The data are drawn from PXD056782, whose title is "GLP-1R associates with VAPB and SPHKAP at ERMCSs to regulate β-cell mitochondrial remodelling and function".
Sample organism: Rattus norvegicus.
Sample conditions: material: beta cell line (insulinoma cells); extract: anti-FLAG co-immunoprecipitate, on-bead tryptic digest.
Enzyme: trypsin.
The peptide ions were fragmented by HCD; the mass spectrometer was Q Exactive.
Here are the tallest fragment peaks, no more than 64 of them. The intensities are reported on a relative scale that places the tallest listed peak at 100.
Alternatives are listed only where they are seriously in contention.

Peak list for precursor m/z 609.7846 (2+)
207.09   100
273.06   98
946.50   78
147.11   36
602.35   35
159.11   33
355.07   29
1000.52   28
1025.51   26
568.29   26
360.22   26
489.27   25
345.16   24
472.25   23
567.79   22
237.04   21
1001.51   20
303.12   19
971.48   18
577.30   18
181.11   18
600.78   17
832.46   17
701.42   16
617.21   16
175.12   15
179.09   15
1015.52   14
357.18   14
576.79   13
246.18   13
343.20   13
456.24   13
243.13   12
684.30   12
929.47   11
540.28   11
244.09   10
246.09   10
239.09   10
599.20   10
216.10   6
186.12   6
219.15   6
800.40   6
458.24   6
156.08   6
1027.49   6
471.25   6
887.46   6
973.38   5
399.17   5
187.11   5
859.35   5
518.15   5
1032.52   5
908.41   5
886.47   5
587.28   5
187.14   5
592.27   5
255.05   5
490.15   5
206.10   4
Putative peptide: HC(+31.99)NMVLENVK (high, 90%)
Molecular formula: C49H83N15O17S2; Theoretical neutral mass: 1217.5533 Da; Precursor mass error: +1.1 ppm; Bonds covered: 8 of 9; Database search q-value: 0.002; Source protein: snRNP core protein D2 (Snrpd2, A0ABK0LAP5); Residues: 62-71; Taxon: Rattus norvegicus; Precursor neutral mass: 1217.555 Da; Order taken from the database: H1-C2
Labelled peaks:
207.09   100 <?>
273.06   98 <b2>
946.50   78 <y8>
147.11   36 <y1>
602.35   35 <y5>
159.11   33 <?>
355.07   29 <?>
1000.52   28 <?>
1025.51   26 <?>
568.29   26 <?>
360.22   26 <y3>
489.27   25 <y4>
345.16   24 <int NMV>
472.25   23 <?>
567.79   22 <?>
237.04   21 <?>
1001.51   20 <?>
303.12   19 <?>
971.48   18 <?>
577.30   18 <?>
181.11   18 <?>
600.78   17 <prec-18^2+>
832.46   17 <y7>
701.42   16 <y6>
617.21   16 <b5>
175.12   15 <?>
179.09   15 <?>
1015.52   14 <?>
357.18   14 <int LEN>
576.79   13 <?>
246.18   13 <y2>
343.20   13 <y3-17>
456.24   13 <int VLEN>
243.13   12 <int LE>
684.30   12 <?>
929.47   11 <y8-17>
540.28   11 <?>
244.09   10 <int EN>
246.09   10 <int NM>
239.09   10 <?>
599.20   10 <b5-18>
216.10   6 <int EN-28>
186.12   6 <?>
219.15   6 <?>
800.40   6 <?>
458.24   6 <int NMVL>
156.08   6 <?>
1027.49   6 <?>
471.25   6 <y4-18>
887.46   6 <?>
973.38   5 <b8>
399.17   5 <?>
187.11   5 <?>
859.35   5 <b7>
518.15   5 <b4>
1032.52   5 <?>
908.41   5 <?>
886.47   5 <?>
587.28   5 <?>
187.14   5 <?>
592.27   5 <?>
255.05   5 <b2-18>
490.15   5 <a4>
206.10   4 <?>